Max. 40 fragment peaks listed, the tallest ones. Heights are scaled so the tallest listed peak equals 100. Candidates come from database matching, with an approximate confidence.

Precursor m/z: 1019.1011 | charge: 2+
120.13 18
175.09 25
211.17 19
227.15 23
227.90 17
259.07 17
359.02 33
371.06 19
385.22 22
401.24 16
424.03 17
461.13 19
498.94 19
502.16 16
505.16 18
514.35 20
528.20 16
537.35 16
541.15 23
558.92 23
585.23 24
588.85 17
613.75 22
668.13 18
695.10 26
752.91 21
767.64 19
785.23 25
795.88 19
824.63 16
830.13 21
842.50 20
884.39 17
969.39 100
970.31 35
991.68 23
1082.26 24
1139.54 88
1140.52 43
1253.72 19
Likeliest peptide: STIVSAIILGLGGEPILLDR, strong, 90%
Modified residues: none
Calculated mass: 2036.1881 Da
Explained intensity: 40%
Source protein: Structural maintenance of chromosomes protein 5 (SMC5, Q7YU66)
Location: 50-69
Taxon: Drosophila melanogaster
Measured neutral mass: 2036.188 Da
Ion assignments: 175.09 y1, 401.24 b4, 541.15 b6-H2O, 558.92 b6, 785.23 b8, 969.39 y9, 970.31 y9 13C, 1082.26 y10, 1139.54 y11, 1140.52 y11 13C

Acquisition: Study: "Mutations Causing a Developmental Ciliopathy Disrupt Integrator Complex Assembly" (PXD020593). The study covers Drosophila melanogaster and Homo sapiens. Experimental condition: strain: S2. Enzyme: trypsin. Data were collected on Orbitrap Fusion. Fragments were measured at unit resolution, so match them within 0.5 m/z.